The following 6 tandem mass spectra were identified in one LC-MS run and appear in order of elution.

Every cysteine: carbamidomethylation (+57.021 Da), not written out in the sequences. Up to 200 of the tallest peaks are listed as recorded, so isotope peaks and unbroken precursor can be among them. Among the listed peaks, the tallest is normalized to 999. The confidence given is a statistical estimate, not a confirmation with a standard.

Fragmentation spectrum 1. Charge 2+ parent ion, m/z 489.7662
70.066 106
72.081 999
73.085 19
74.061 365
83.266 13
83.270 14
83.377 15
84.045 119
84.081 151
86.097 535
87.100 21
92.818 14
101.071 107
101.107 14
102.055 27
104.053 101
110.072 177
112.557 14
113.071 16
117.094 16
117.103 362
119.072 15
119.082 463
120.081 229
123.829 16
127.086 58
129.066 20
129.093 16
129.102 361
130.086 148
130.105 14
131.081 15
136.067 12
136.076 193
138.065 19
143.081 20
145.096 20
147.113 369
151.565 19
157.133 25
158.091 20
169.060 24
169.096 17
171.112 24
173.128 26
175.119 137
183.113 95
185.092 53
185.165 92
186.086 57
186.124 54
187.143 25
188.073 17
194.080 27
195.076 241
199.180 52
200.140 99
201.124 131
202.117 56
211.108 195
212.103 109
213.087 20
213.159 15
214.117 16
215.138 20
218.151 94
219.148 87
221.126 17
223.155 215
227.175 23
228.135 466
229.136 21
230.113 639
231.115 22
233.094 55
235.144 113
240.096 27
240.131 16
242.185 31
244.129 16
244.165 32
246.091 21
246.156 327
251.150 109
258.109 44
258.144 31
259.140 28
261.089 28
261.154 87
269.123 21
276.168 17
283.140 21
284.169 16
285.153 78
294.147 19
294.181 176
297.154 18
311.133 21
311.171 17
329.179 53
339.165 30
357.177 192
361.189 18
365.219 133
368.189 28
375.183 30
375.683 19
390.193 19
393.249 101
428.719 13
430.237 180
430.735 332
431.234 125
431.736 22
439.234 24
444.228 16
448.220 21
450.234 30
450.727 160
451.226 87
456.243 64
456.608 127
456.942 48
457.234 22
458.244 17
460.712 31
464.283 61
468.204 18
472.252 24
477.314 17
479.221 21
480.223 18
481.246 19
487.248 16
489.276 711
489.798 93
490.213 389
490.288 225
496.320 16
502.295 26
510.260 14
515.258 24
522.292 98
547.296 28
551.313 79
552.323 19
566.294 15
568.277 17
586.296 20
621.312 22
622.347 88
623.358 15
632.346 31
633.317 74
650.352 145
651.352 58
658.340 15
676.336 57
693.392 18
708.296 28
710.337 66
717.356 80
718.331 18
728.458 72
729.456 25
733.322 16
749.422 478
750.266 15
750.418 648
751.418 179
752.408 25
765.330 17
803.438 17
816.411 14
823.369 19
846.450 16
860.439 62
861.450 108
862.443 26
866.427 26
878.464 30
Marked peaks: 147.113 is y(1) +K, 294.181 is y(2) +F, 393.249 is y(3) +V, 522.292 is y(4) +E, 650.352 is y(5) +Q, 749.422 is y(6) +V, 230.113 is b(2) +TQ, 329.179 is b(3) +V, 457.234 is b(4) +Q, 129.102 is y(1)-18, 130.086 is y(1)-17, 632.346 is y(5)-18, 633.317 is y(5)-17, 860.439 is y(7)-17, 430.237 is y(7)-18^2, 430.735 is y(7)-17^2, 212.103 is b(2)-18, 213.087 is b(2)-17, 311.171 is b(3)-18, 568.277 is b(5)-18, 74.061 is a(1), 202.117 is a(2), 481.246 is p-17^2, 339.165 is internal VQE-18, 357.177 is internal VQE, 456.243 is internal VQEV, 72.081 is imm. V, 84.045 is imm. E-18, 84.081 is imm. K-17, 101.071 is imm. Q, 101.107 is imm. K, 102.055 is imm. E, 120.081 is imm. F, 73.085 is imm. V iso1, 130.105 is y(1)-18 iso1, 231.115 is b(2) iso1, 431.234 is y(7)-17^2 iso1, 431.736 is y(7)-17^2 iso2, 651.352 is y(5) iso1
Leading candidate: TQVQEVFK [confident]
Likely also present: VQGAASVFAK, 2+, precursor 489.27. Ions: 218.151 is y(2), 228.135 is b(2), 285.153 is b(3), 365.219 is y(3), 464.283 is y(4), 693.392 is y(7), 750.418 is y(8)

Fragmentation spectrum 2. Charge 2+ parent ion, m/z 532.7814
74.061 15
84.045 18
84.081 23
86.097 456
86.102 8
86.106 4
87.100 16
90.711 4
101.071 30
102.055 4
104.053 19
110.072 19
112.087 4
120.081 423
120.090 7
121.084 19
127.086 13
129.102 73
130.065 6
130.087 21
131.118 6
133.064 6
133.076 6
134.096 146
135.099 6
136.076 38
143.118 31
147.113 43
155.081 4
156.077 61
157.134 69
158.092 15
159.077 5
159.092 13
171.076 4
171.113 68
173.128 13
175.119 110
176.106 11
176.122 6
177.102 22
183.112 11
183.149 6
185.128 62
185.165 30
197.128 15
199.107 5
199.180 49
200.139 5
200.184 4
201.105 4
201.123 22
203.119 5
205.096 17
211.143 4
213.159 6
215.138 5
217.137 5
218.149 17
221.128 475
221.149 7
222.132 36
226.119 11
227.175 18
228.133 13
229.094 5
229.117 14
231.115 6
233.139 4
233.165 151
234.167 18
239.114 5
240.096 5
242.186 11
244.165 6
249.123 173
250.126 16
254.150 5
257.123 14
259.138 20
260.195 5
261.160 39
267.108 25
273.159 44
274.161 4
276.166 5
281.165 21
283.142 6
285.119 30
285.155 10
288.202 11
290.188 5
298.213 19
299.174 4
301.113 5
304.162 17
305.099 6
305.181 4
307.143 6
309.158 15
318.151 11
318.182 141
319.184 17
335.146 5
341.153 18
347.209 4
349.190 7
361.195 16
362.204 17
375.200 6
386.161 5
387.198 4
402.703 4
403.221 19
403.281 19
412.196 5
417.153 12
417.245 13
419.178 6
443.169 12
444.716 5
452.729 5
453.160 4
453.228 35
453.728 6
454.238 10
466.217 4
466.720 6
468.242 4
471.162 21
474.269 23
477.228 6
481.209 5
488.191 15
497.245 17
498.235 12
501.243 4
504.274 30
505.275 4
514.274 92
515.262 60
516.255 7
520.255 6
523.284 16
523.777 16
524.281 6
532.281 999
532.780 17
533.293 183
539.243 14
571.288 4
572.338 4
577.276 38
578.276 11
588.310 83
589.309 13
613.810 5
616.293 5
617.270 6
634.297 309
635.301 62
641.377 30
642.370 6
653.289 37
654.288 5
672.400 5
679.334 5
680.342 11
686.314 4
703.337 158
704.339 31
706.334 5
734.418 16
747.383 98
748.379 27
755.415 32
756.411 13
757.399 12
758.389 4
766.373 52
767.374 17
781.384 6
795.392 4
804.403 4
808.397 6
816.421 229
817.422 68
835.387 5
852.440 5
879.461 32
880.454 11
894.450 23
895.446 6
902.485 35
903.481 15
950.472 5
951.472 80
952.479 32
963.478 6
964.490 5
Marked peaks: 147.113 is y(1) +K, 218.149 is y(2) +A, 349.190 is y(3) +M, 520.255 is y(5) +GN, 577.276 is y(6) +G, 634.297 is y(7) +G, 747.383 is y(8) +I, 894.450 is y(9) +F, 951.472 is y(10) +G, 171.113 is b(2) +IG, 318.182 is b(3) +F, 129.102 is y(1)-18, 130.087 is y(1)-17, 200.139 is y(2)-18, 201.123 is y(2)-17, 617.270 is y(7)-17, 143.118 is a(2), 290.188 is a(3), 523.777 is p-18^2, 532.780 is p^2, 228.133 is internal IGG, 229.094 is internal GGN, 285.155 is internal IGGG, 375.200 is internal GFIG, 84.081 is imm. K-17, 86.097 is imm. L/I, 104.053 is imm. M, 120.081 is imm. F, 87.100 is imm. L/I iso1, 121.084 is imm. F iso1, 319.184 is b(3) iso1, 524.281 is p-18^2 iso1, 578.276 is y(6) iso1, 635.301 is y(7) iso1, 748.379 is y(8) iso1, 895.446 is y(9) iso1, 952.479 is y(10) iso1
Leading candidate: IGFIGGGNMAK [confident]

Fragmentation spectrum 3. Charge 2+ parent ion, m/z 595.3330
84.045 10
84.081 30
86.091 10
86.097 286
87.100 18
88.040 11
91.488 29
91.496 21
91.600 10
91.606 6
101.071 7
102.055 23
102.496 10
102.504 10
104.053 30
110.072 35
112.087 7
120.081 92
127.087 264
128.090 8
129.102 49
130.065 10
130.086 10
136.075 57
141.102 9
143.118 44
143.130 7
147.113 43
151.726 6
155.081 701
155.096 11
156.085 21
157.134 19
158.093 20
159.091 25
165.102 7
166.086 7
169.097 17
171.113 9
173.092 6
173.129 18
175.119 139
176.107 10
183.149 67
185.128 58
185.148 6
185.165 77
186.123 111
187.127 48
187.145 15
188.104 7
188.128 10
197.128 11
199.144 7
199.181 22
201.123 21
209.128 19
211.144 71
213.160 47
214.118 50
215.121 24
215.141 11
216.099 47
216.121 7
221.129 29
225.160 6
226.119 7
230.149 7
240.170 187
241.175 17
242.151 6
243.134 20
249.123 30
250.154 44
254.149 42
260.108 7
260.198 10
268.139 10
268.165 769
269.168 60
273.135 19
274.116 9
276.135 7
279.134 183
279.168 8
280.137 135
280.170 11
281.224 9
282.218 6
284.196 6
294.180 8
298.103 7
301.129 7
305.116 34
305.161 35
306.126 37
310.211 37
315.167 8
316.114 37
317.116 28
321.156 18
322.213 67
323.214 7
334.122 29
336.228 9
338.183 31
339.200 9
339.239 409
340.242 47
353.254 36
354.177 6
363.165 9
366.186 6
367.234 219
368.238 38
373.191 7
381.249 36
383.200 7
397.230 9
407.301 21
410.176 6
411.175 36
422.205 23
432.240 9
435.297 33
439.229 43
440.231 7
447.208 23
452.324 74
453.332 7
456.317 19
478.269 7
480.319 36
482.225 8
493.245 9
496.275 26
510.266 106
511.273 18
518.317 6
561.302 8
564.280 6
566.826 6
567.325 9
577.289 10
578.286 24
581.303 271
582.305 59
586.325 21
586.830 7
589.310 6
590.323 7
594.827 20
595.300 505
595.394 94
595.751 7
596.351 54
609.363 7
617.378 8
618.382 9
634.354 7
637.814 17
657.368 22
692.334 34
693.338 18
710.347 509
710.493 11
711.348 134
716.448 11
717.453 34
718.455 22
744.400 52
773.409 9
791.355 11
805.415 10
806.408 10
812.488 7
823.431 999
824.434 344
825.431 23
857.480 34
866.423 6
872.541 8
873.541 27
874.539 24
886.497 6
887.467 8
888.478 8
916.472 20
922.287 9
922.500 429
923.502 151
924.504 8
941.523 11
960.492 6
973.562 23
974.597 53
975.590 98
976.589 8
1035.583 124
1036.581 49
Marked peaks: 175.119 is y(1) +R, 338.183 is y(2) +Y, 439.229 is y(3) +T, 510.266 is y(4) +A, 581.303 is y(5) +A, 710.347 is y(6) +E, 823.431 is y(7) +I, 922.500 is y(8) +V, 1035.583 is y(9) +L, 566.826 is y(10)^2 +P, 155.081 is b(2) +GP, 268.165 is b(3) +L, 367.234 is b(4) +V, 480.319 is b(5) +I, 609.363 is b(6) +E, 158.093 is y(1)-17, 321.156 is y(2)-17, 422.205 is y(3)-17, 493.245 is y(4)-17, 564.280 is y(5)-17, 692.334 is y(6)-18, 805.415 is y(7)-18, 806.408 is y(7)-17, 250.154 is b(3)-18, 127.087 is a(2), 240.170 is a(3), 339.239 is a(4), 452.324 is a(5), 586.325 is p-18^2, 173.092 is internal AT, 183.149 is internal PL-28, 185.165 is internal LV-28, 211.144 is internal PL, 213.160 is internal LV, 215.141 is internal IE-28, 243.134 is internal IE, 310.211 is internal PLV, 84.045 is imm. E-18, 86.097 is imm. L/I, 102.055 is imm. E, 112.087 is imm. R-17, 136.075 is imm. Y, 87.100 is imm. L/I iso1, 128.090 is a(2) iso1, 156.085 is b(2) iso1, 241.175 is a(3) iso1, 269.168 is b(3) iso1, 340.242 is a(4) iso1, 368.238 is b(4) iso1, 440.231 is y(3) iso1, 453.332 is a(5) iso1, 511.273 is y(4) iso1, 582.305 is y(5) iso1, 586.830 is p-18^2 iso1, 693.338 is y(6)-18 iso1, 711.348 is y(6) iso1, 824.434 is y(7) iso1, 825.431 is y(7) iso2, 923.502 is y(8) iso1, 924.504 is y(8) iso2, 1036.581 is y(9) iso1
Leading candidate: GPLVIEAATYR [confident]

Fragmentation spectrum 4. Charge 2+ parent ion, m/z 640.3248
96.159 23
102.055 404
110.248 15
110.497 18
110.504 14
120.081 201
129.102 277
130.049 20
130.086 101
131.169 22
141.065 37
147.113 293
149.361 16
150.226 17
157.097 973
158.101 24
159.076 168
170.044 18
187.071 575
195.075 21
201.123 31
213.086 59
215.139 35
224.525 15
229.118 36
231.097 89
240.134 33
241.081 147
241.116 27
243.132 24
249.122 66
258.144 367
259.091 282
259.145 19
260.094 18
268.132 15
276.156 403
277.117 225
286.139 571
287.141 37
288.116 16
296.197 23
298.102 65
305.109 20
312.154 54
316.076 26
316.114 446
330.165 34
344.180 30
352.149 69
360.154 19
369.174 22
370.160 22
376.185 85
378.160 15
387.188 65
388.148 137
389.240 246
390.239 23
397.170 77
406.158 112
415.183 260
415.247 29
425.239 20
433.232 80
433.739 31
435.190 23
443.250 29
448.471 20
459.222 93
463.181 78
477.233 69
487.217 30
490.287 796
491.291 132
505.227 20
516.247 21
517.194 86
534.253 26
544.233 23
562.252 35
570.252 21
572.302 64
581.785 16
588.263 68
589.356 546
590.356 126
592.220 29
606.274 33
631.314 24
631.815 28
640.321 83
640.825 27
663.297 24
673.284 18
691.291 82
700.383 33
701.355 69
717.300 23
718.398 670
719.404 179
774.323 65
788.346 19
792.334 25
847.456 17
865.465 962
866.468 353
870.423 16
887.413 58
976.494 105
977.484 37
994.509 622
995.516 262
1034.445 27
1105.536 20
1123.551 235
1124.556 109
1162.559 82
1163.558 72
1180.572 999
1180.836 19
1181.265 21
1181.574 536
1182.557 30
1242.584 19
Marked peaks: 147.113 is y(1) +K, 276.156 is y(2) +E, 389.240 is y(3) +I, 490.287 is y(4) +T, 589.356 is y(5) +V, 718.398 is y(6) +E, 865.465 is y(7) +F, 994.509 is y(8) +E, 1123.551 is y(9) +E, 1180.572 is y(10) +G, 157.097 is b(2) +VG, 286.139 is b(3) +E, 415.183 is b(4) +E, 562.252 is b(5) +F, 691.291 is b(6) +E, 130.086 is y(1)-17, 700.383 is y(6)-18, 847.456 is y(7)-18, 976.494 is y(8)-18, 977.484 is y(8)-17, 1105.536 is y(9)-18, 1162.559 is y(10)-18, 581.785 is y(10)-18^2, 268.132 is b(3)-18, 397.170 is b(4)-18, 673.284 is b(6)-18, 129.102 is a(2), 258.144 is a(3), 387.188 is a(4), 534.253 is a(5), 663.297 is a(6), 631.314 is p-18^2, 631.815 is p-17^2, 640.321 is p^2, 159.076 is internal GE-28, 187.071 is internal GE, 201.123 is internal VT, 215.139 is internal TI, 229.118 is internal EV, 231.097 is internal EE-28, 241.081 is internal EE-18, 243.132 is internal IE, 249.122 is internal EF-28, 259.091 is internal EE, 277.117 is internal EF, 298.102 is internal GEE-18, 312.154 is internal EVT-18, 316.114 is internal GEE, 330.165 is internal EVT, 344.180 is internal TIE, 376.185 is internal FEV, 388.148 is internal EEF-18, 406.158 is internal EEF, 443.250 is internal EVTI, 463.181 is internal GEEF, 477.233 is internal FEVT, 505.227 is internal EFEV, 102.055 is imm. E, 120.081 is imm. F, 158.101 is b(2) iso1, 259.145 is a(3) iso1, 260.094 is internal EE iso1, 287.141 is b(3) iso1, 491.291 is y(4) iso1, 590.356 is y(5) iso1, 640.825 is p^2 iso1, 719.404 is y(6) iso1, 866.468 is y(7) iso1, 995.516 is y(8) iso1, 1124.556 is y(9) iso1, 1163.558 is y(10)-18 iso1, 1181.574 is y(10) iso1
Leading candidate: VGEEFEVTIEK [confident]

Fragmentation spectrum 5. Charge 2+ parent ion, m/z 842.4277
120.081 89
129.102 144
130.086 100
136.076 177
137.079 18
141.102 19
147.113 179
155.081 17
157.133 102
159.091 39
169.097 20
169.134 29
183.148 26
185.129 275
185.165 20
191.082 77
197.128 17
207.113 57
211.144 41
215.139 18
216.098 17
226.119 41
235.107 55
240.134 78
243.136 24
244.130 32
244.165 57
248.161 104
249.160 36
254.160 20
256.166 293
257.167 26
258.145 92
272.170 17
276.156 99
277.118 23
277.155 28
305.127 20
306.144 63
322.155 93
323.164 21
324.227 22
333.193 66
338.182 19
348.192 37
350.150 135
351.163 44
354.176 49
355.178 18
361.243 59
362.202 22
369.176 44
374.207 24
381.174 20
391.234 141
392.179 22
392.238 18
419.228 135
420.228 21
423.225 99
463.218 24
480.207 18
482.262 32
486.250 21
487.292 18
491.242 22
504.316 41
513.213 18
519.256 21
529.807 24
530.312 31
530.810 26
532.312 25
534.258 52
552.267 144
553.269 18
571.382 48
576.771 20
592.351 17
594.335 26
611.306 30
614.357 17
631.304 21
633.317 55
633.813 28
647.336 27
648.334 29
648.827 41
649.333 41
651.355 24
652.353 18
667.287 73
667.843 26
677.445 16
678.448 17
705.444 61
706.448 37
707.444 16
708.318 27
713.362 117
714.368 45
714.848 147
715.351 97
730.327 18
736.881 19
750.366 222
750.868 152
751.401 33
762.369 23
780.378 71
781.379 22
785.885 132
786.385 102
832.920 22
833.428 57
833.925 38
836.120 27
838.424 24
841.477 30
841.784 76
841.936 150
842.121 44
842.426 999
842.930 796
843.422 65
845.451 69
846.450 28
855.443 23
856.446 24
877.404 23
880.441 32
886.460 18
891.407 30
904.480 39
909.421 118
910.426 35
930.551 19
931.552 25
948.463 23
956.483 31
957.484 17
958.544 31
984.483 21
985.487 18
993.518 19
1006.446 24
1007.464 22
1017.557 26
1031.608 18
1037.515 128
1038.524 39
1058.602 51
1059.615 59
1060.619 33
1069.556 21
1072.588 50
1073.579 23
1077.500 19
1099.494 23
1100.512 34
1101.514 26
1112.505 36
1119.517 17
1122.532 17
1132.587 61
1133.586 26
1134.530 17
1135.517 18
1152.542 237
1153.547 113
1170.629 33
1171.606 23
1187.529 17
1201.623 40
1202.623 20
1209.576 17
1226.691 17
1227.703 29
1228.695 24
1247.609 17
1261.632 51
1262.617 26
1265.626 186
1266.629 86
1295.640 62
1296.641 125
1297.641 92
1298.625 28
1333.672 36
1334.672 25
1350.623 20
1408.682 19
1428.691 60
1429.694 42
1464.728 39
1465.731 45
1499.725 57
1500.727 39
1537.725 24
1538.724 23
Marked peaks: 147.113 is y(1) +K, 276.156 is y(2) +E, 423.225 is y(3) +F, 552.267 is y(4) +E, 667.287 is y(5) +D, 780.378 is y(6) +I, 909.421 is y(7) +E, 1037.515 is y(8) +K, 519.256 is y(8)^2, 1152.542 is y(9) +D, 576.771 is y(9)^2, 1265.626 is y(10) +L, 633.317 is y(10)^2, 1428.691 is y(11) +Y, 714.848 is y(11)^2, 1499.725 is y(12) +A, 750.366 is y(12)^2, 785.885 is y(13)^2 +A, 185.129 is b(2) +LA, 256.166 is b(3) +A, 419.228 is b(4) +Y, 532.312 is b(5) +L, 647.336 is b(6) +D, 904.480 is b(8) +KE, 1017.557 is b(9) +I, 1132.587 is b(10) +D, 1261.632 is b(11) +E, 129.102 is y(1)-18, 130.086 is y(1)-17, 258.145 is y(2)-18, 534.258 is y(4)-18, 762.369 is y(6)-18, 891.407 is y(7)-18, 1134.530 is y(9)-18, 1135.517 is y(9)-17, 1247.609 is y(10)-18, 886.460 is b(8)-18, 157.133 is a(2), 391.234 is a(4), 504.316 is a(5), 833.428 is p-18^2, 842.426 is p^2, 207.113 is internal AY-28, 215.139 is internal EI-28, 235.107 is internal AY, 243.136 is internal EI, 244.130 is internal DK, 249.160 is internal YL-28, 277.118 is internal EF, 277.155 is internal YL, 306.144 is internal AAY, 348.192 is internal AYL, 392.179 is internal YLD, 463.218 is internal AYLD, 120.081 is imm. F, 136.076 is imm. Y, 137.079 is imm. Y iso1, 257.167 is b(3) iso1, 392.238 is a(4) iso1, 420.228 is b(4) iso1, 553.269 is y(4) iso1, 633.813 is y(10)^2 iso1, 715.351 is y(11)^2 iso1, 750.868 is y(12)^2 iso1, 781.379 is y(6) iso1, 786.385 is y(13)^2 iso1, 833.925 is p-18^2 iso1, 842.930 is p^2 iso1, 910.426 is y(7) iso1, 1038.524 is y(8) iso1, 1133.586 is b(10) iso1, 1153.547 is y(9) iso1, 1266.629 is y(10) iso1, 1429.694 is y(11) iso1, 1500.727 is y(12) iso1
Leading candidate: LAAYLDKEIDEFEK [confident]

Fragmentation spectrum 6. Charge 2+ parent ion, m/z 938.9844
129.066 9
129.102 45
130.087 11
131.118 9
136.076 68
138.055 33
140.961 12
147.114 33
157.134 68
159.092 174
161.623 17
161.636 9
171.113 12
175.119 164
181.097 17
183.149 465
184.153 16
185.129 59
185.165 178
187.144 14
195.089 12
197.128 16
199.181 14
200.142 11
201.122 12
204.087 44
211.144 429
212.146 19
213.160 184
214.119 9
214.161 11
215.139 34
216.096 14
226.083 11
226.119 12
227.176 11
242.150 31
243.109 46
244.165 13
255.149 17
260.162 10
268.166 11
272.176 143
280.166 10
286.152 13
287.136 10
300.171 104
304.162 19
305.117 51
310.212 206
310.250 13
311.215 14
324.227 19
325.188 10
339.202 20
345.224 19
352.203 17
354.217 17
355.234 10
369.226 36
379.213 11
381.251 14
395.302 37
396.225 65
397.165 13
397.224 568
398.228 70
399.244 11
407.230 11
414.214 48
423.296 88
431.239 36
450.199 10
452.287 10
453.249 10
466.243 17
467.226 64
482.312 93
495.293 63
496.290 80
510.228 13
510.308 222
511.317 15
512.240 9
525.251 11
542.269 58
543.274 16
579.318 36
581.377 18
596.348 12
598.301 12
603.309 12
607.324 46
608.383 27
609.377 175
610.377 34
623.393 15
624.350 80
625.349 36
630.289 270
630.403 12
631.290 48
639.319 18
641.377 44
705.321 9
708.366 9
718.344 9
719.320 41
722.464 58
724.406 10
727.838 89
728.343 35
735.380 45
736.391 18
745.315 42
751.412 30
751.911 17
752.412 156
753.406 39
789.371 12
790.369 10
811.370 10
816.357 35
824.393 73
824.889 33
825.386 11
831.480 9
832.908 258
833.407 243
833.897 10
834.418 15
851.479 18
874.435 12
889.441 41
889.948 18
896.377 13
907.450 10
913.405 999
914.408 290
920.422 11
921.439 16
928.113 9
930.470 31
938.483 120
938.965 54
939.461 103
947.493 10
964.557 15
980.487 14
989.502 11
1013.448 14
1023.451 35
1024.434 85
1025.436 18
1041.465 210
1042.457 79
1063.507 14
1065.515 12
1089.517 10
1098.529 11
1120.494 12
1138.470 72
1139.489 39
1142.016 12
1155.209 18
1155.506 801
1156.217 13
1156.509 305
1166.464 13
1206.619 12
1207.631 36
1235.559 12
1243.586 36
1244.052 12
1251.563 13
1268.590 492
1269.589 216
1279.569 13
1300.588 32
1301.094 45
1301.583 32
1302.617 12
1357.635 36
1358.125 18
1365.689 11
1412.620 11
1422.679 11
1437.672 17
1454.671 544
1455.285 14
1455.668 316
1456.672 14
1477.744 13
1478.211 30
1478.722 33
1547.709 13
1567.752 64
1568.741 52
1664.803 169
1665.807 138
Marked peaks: 175.119 is y(1) +R, 304.162 is y(2) +E, 467.226 is y(3) +Y, 630.289 is y(4) +Y, 745.315 is y(5) +D, 816.357 is y(6) +A, 913.405 is y(7) +P, 1041.465 is y(8) +Q, 1155.506 is y(9) +N, 1268.590 is y(10) +I, 1454.671 is y(11) +W, 727.838 is y(11)^2, 1567.752 is y(12) +I, 1664.803 is y(13) +P, 832.908 is y(13)^2, 889.441 is y(14)^2 +L, 213.160 is b(2) +VL, 310.212 is b(3) +P, 423.296 is b(4) +I, 609.377 is b(5) +W, 722.464 is b(6) +I, 964.557 is b(8) +NQ, 286.152 is y(2)-18, 287.136 is y(2)-17, 450.199 is y(3)-17, 896.377 is y(7)-17, 1023.451 is y(8)-18, 1024.434 is y(8)-17, 1251.563 is y(10)-17, 719.320 is y(11)-17^2, 824.393 is y(13)-17^2, 185.165 is a(2), 395.302 is a(4), 581.377 is a(5), 930.470 is p-17^2, 183.149 is internal LP-28, 211.144 is internal LP, 226.119 is internal QP, 243.109 is internal NQ, 272.176 is internal IW-28, 300.171 is internal IW, 324.227 is internal LPI, 397.224 is internal PIW, 414.214 is internal WIN, 453.249 is internal INQP, 510.308 is internal LPIW, 542.269 is internal WINQ, 624.350 is internal PIWIN, 752.412 is internal PIWINQ, 136.076 is imm. Y, 159.092 is imm. W, 184.153 is internal LP-28 iso1, 212.146 is internal LP iso1, 214.161 is b(2) iso1, 311.215 is b(3) iso1, 398.228 is internal PIW iso1, 543.274 is internal WINQ iso1, 610.377 is b(5) iso1, 625.349 is internal PIWIN iso1, 631.290 is y(4) iso1, 728.343 is y(11)^2 iso1, 824.889 is y(13)-17^2 iso1, 825.386 is y(13)-17^2 iso2, 833.407 is y(13)^2 iso1, 889.948 is y(14)^2 iso1, 914.408 is y(7) iso1, 1025.436 is y(8)-17 iso1, 1156.509 is y(9) iso1, 1269.589 is y(10) iso1, 1455.668 is y(11) iso1, 1456.672 is y(11) iso2, 1665.807 is y(13) iso1
Leading candidate: VLPIWINQPADYYER [confident]

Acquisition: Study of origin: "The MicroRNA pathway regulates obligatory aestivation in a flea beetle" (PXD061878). This sample is of Psylliodes chrysocephalus origin. Experimental condition: material: whole body, adult females (pool of 4). Digestion protease: trypsin. Which instrument and fragmentation? Q Exactive and HCD.